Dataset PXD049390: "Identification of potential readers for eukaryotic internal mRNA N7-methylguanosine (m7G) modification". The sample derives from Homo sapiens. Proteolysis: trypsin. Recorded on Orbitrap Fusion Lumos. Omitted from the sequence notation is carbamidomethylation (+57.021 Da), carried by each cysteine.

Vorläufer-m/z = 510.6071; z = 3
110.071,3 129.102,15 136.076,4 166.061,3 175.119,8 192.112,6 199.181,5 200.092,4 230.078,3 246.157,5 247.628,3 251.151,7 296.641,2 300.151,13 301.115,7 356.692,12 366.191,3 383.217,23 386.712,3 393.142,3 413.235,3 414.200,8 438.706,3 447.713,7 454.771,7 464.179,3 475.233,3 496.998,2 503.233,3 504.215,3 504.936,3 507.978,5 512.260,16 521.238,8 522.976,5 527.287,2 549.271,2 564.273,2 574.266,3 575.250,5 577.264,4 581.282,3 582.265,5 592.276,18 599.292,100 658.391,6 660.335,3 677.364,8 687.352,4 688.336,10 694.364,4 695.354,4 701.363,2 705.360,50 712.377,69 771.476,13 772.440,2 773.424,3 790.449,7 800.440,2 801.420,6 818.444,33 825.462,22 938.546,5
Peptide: KYNDALIISEHAR [99%]
PTMs: none
Calculated mass: 1528.7998 Da
Matched intensity: 83%
From protein: Antiviral innate immune response receptor RIG-I (RIGI, O95786)
Residues whose order the peaks leave open: Y2-D4
Fragment annotation:
- y1, 175.119
- y2, 246.157
- y3, 383.217
- y3²⁺, 192.112
- y4, 512.260
- y5, 599.292
- y5²⁺, 300.151
- y6, 712.377
- y6²⁺, 356.692
- y7, 825.462
- y7²⁺, 413.235
- y8, 938.546
- y12²⁺, 701.363
- b4, 521.238
- b5, 592.276
- b5²⁺, 296.641
- b6, 705.360
- b7, 818.444
- y3-NH3, 366.191
- y4-H2O²⁺, 247.628
- y5-H2O, 581.282
- y5-NH3, 582.265
- y6-H2O, 694.364
- y6-NH3, 695.354
- b4-H2O, 503.233
- b4-NH3, 504.215
- b5-H2O, 574.266
- b5-NH3, 575.250
- b6-H2O, 687.352
- b6-NH3, 688.336
- b7-H2O, 800.440
- b7-NH3, 801.420
- a6, 677.364
- a7, 790.449
- precursor-NH3³⁺, 504.936
- internal ND, 230.078
- internal NDA, 301.115
- internal YND, 393.142
- internal NDAL, 414.200
- internal YNDA, 464.179
- imm(H), 110.071
- imm(Y), 136.076